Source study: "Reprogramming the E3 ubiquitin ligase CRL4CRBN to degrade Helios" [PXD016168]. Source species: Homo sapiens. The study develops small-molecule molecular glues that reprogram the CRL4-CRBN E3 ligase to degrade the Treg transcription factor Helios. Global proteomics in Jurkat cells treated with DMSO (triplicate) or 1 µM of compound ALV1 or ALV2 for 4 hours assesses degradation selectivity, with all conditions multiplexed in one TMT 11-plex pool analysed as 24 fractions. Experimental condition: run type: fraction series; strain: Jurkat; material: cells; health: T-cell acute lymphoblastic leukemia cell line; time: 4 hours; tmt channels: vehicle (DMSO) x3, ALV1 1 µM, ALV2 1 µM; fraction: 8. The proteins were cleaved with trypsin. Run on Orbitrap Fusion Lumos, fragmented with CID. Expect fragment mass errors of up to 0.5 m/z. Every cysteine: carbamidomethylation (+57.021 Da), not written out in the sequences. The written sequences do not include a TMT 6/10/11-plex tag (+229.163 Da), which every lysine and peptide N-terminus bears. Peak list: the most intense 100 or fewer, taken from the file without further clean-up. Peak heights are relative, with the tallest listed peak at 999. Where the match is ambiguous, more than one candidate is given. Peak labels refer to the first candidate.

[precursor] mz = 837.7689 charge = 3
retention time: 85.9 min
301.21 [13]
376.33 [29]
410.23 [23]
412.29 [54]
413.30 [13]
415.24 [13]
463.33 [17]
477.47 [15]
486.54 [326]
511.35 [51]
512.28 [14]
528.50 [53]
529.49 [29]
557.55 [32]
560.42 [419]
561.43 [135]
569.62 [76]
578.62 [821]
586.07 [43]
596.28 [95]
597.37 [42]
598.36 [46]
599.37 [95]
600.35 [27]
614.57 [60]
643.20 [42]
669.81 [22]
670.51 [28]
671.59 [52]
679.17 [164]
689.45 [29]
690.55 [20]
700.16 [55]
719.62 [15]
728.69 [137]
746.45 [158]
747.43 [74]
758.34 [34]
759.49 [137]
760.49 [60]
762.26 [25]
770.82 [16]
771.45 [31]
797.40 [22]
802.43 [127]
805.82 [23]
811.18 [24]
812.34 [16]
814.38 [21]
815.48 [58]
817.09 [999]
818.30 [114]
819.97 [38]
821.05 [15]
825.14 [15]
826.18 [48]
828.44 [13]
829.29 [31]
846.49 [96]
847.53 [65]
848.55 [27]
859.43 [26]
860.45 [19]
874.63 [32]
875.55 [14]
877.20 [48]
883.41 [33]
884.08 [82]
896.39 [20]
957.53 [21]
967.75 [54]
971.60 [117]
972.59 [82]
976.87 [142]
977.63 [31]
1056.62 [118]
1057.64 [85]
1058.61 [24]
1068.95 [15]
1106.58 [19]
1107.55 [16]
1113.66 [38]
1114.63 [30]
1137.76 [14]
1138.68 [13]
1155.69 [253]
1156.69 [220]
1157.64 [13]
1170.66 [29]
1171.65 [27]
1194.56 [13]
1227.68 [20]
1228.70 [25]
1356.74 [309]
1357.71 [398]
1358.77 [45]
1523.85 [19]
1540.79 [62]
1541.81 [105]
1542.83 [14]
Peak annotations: 376.33 = y1 +K; 560.42 = y3 +PS; 689.45 = y4 +E; 746.45 = y5 +G; 971.60 = y8 +PGA; 486.54 = y8^2+; 1155.69 = y10 +PS; 578.62 = y10^2+; 700.16 = y13^2+ +GGE; 728.69 = y14^2+ +G; 877.20 = y17^2+ +SPL; 528.50 = b3 +ANL; 599.37 = b4 +A; 759.49 = b5 +C; 846.49 = b6 +S; 1056.62 = b8 +PL; 1113.66 = b9 +G; 1170.66 = b10 +G; 1227.68 = b11 +G; 614.57 = b11^2+; 1356.74 = b12 +E; 679.17 = b12^2+; 1540.79 = b14 +PS; 976.87 = b19^2+; 511.35 = b3-17; 512.28 = b3-17 iso1; 561.43 = y3 iso1; 600.35 = b4 iso1; 747.43 = y5 iso1; 760.49 = b5 iso1; 847.53 = b6 iso1; 972.59 = y8 iso1; 1057.64 = b8 iso1; 1114.63 = b9 iso1; 1156.69 = y10 iso1; 1171.65 = b10 iso1
Putative peptide: ANLACSPLGGGEPSPGAGEPSK, 99%
PTMs: only the fixed ones
Chemical formula: C101[13C]8H177N27[15N]2O36S
Precursor error: +0.3 ppm
Protein: Proline-rich protein 12 (PRR12, Q9ULL5)
Protein's organism: Homo sapiens
Neutral mass: 2510.285 Da